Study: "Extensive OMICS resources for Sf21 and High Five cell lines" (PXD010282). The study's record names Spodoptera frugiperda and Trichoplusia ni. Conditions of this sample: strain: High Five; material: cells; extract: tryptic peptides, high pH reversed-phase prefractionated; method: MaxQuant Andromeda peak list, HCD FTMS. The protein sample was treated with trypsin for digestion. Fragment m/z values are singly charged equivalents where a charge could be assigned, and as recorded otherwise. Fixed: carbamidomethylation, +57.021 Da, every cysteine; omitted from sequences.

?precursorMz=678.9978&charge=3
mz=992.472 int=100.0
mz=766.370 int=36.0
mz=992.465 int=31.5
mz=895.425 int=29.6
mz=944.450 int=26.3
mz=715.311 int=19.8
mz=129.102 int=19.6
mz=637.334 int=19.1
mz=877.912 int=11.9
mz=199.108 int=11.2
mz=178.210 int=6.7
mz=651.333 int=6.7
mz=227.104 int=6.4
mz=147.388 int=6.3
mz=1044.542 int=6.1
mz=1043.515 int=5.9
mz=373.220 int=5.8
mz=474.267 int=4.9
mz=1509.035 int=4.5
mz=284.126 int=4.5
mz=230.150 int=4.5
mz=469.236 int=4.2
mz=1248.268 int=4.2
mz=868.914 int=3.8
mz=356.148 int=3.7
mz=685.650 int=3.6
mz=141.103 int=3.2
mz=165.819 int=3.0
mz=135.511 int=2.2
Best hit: TKPSGVQMDVPEEYTPTR, high, 90%
Modifications: none
Elemental formula: C87H139N23O31S
Theoretical neutral mass: 2033.9728 Da
Error: -0.6 ppm
Bonds covered: 8 of 17
Protein match: Uncharacterized protein LOC113497216 (LOC113497216, A0A7E5VVU1)
Residues the ladder does not order: T1-K2, P3-D9, P16-R18
Identified fragments:
* 373.220 = y3
* 474.267 = y4
* 637.334 = y5
* 766.370 = y6
* 895.425 = y7
* 992.472 = y8
* 230.150 = b2
* 944.450 = b9
* 1043.515 = b10
* 199.108 = b4-NH3 2+
* 227.104 = PE internal
* 356.148 = PEE internal